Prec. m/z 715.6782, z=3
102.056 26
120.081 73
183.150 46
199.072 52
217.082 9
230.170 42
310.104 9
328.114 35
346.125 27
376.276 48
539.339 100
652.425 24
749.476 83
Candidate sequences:
* [+42.0106]-SSEMQNDSSAGFLPIYK[+229.1629], fairly confident, 90%
Modified residues: acetylation on the N-terminus and a TMT 6/10/11-plex tag on K17
Bonds covered: 6 of 16
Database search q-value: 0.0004
From protein: Cystathionine gamma-lyase (cth, F1QPF7)
Taxon: Danio rerio
Precursor neutral mass: 2144.013 Da
Annotation: 376.28 y1, 539.34 y2, 652.43 y3, 749.48 y4, 217.08 b2, 346.13 b3, 199.07 b2-H2O, 328.11 b3-H2O, 102.06 a1, 120.08 Imm-F, 230.17 intact tag

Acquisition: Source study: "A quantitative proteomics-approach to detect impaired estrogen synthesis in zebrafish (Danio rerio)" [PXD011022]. Origin (species): Danio rerio. Sample conditions: material: testis; time: 21 days exposure. Protein digestion was performed with trypsin. The instrument in this experiment was Q Exactive.